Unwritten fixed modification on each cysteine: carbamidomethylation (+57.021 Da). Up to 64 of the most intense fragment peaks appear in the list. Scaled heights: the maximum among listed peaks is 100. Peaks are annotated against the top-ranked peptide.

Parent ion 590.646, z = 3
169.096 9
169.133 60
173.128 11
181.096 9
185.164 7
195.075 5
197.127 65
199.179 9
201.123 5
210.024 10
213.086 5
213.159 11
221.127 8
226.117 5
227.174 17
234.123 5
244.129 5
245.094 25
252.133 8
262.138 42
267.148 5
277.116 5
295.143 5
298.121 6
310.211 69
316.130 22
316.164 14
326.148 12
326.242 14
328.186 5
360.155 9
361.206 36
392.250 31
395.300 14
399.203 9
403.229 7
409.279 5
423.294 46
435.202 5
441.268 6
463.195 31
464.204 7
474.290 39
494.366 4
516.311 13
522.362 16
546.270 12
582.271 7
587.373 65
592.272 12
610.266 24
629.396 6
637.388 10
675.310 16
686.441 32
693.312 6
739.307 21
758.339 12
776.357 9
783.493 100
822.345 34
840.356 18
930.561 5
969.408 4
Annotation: 262.138 is y2 +DK; 361.206 is y3 +V; 474.290 is y4 +L; 587.373 is y5 +I; 686.441 is y6 +V; 783.493 is y7 +P; 392.250 is y7^2; 930.561 is y8 +F; 516.311 is y9^2 +T; 245.094 is b2 +M(+15.99)P; 316.130 is b3 +A; 463.195 is b4 +F; 610.266 is b5 +F; 739.307 is b6 +E; 840.356 is b7 +T; 244.129 is y2-H2O; 181.096 is b2-CH4SO; 252.133 is b3-CH4SO; 298.121 is b3-H2O; 399.203 is b4-CH4SO; 546.270 is b5-CH4SO; 675.310 is b6-CH4SO; 776.357 is b7-CH4SO; 822.345 is b7-H2O; 969.408 is b8-H2O; 435.202 is a4; 582.271 is a5; 169.096 is int PA; 169.133 is int PV-CO; 185.164 is int VI-CO; 197.127 is int PV; 199.179 is int IL-CO; 213.159 is int VI; 227.174 is int IL; 267.148 is int FF-CO; 277.116 is int FE; 295.143 is int FF; 310.211 is int PVI; 316.164 is int PAF; 326.242 is int VIL; 328.186 is int LVD; 423.294 is int PVIL; 441.268 is int ILVD; 522.362 is int PVILV; 592.272 is int PAFFE; 637.388 is int PVILVD
Best candidate: M(+15.99)PAFFETFPVILVDK
Conf.: 0.99
Mods: oxidation on M1
Chemical formula: C86H128N16O22S
Calculated mass: 1768.9110 Da
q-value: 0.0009
Order not shown by the fragments: M1-P2, D14-K15

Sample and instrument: Proteins were cut into peptides with trypsin. Spectrometer: Q Exactive.